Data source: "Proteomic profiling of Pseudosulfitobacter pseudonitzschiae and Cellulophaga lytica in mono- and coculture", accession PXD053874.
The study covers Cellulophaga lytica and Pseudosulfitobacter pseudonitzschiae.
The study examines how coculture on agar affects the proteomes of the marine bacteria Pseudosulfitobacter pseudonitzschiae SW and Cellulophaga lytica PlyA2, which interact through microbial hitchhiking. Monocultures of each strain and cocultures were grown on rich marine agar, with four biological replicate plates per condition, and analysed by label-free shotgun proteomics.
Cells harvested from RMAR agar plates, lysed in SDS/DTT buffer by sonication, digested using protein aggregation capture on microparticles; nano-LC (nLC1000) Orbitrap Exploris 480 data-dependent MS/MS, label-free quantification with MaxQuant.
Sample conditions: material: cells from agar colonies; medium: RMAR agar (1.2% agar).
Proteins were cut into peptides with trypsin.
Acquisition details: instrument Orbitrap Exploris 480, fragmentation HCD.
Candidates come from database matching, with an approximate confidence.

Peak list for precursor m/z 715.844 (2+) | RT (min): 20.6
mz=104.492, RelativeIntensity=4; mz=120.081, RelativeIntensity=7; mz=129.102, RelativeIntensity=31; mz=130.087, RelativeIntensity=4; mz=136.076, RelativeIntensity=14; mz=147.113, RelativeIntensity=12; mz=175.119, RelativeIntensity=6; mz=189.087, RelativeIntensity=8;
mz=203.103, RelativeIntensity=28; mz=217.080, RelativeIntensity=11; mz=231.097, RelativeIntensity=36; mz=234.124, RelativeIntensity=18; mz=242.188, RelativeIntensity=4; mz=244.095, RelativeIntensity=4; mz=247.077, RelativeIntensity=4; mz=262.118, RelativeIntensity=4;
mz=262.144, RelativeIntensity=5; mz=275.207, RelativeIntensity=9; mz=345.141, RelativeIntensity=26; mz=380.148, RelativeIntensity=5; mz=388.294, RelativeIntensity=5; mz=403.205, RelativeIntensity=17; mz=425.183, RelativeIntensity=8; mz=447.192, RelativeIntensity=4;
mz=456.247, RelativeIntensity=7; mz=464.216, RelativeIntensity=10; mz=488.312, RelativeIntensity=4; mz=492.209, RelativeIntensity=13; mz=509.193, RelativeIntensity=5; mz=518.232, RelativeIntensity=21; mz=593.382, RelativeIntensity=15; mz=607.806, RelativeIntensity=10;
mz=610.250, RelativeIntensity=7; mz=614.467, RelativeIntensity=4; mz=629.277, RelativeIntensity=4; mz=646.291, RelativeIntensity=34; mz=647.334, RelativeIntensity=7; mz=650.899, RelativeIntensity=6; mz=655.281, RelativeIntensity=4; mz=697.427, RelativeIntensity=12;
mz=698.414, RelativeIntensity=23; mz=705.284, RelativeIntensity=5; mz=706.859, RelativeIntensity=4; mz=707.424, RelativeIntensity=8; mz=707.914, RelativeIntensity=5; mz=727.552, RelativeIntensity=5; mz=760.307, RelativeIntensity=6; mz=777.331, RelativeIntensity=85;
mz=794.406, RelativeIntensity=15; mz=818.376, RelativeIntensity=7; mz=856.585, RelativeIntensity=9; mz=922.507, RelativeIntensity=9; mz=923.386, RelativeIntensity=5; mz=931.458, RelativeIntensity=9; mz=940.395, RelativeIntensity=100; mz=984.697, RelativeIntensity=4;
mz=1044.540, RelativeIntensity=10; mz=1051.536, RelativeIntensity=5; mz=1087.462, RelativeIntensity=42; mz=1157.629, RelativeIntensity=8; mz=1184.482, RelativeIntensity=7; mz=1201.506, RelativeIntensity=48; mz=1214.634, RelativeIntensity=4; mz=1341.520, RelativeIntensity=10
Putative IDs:
1. SEYEKFSANLDK: 0.90
Modified residues: none; Molecular formula: C63H95N15O23; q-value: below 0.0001; Protein match: Cytochrome c domain-containing protein (Celly_0453, F0R9G6); Residues: 1032-1043; Observed mass: 1429.673 Da; Stretches of unproven order: S1-E2, S7-L10
Assigned peaks:
120.08 → F immonium
129.10 → y1-H2O
130.09 → y1-NH3
136.08 → Y immonium
147.11 → y1
189.09 → a2
217.08 → b2
262.14 → y2
380.15 → b3
509.19 → b4
607.81 → y10^2+
647.33 → y6
794.41 → y7
922.51 → y8
1051.54 → y9
Likely co-fragmented peptide: TENFYMQDNNR (2+, m/z 716.30): y1 175.12, b2 231.10, b3 345.14, y3 403.21, b4 492.21, y4 518.23, y5 646.29, y6 777.33, y7 940.40, y8 1087.46, y9 1201.51